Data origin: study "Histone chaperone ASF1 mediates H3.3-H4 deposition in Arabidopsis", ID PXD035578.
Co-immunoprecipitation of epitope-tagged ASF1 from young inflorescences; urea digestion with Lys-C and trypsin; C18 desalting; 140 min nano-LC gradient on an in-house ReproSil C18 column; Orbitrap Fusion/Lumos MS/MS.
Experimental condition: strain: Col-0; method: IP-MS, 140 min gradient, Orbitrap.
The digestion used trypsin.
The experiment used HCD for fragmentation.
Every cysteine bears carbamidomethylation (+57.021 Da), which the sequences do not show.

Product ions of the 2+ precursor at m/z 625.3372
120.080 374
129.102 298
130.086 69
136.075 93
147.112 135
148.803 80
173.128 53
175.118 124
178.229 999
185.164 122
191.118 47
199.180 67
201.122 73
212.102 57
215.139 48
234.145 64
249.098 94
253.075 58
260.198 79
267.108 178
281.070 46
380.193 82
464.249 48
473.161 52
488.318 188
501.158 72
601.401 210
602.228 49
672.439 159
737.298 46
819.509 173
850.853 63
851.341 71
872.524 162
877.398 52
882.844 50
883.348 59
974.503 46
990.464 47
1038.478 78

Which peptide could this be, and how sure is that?
KFEEDDLILK (99%)

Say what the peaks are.
147.112 (y1), 260.198 (y2), 601.401 (y5), 974.503 (y8), 877.398 (b7), 990.464 (b8), 129.102 (y1-H2O), 130.086 (y1-NH3), 120.080 (F immonium)

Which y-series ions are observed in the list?
y1, y2, y5 and y8.

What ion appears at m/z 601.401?
The peak at m/z 601.401 is y5: the last 5 residues (DLILK), charge 1+.

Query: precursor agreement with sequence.
Calculated m/z 625.3374 implies an error of -0.3 ppm.